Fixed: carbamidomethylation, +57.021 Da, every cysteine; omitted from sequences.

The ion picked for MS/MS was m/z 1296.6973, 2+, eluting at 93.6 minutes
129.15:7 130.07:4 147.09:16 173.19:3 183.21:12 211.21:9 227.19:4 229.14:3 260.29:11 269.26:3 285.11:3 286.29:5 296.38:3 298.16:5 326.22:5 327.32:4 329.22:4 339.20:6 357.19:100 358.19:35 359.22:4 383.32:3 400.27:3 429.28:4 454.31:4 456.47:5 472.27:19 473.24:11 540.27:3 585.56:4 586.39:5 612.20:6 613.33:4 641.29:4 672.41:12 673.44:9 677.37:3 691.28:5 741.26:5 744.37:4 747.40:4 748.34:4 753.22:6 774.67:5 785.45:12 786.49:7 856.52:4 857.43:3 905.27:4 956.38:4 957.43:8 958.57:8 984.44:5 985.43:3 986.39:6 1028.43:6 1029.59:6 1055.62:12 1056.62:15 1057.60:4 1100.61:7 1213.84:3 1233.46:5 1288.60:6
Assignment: ERNVLESGVAPEVLAAGDISIDPLK
Est. probability: 99%
Calculated monoisotopic mass: 2591.3806 Da; Error: -0.2 ppm; Share of listed intensity explained: 58%; Bond coverage: 14 of 24; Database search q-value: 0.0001; From protein: Uncharacterized protein (SPN3US_0127, G5DEM0); Residues: 8-32; Organism: Salmonella phage; Neutral mass: 2591.380 Da
Explained peaks: 147.09 -> y1, 260.29 -> y2, 357.19 -> y3, 472.27 -> y4, 672.41 -> y6, 785.45 -> y7, 957.43 -> y9, 1028.43 -> y10, 286.29 -> b2, 400.27 -> b3, 612.20 -> b5, 741.26 -> b6, 984.44 -> b9, 1055.62 -> b10, 129.15 -> y1-H2O, 339.20 -> y3-H2O, 454.31 -> y4-H2O, 269.26 -> b2-NH3, 383.32 -> b3-NH3, 956.38 -> a9, 358.19 -> y3 iso1, 786.49 -> y7 iso1, 985.43 -> b9 iso1

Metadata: Organism of origin: Salmonella phage SPN3US. Sample conditions: material: cells; medium: M9CA medium with glucose. Protein digestion was performed with trypsin. MS used: Orbitrap Fusion Lumos. Low-resolution MS/MS; allow 0.5 m/z on fragment masses.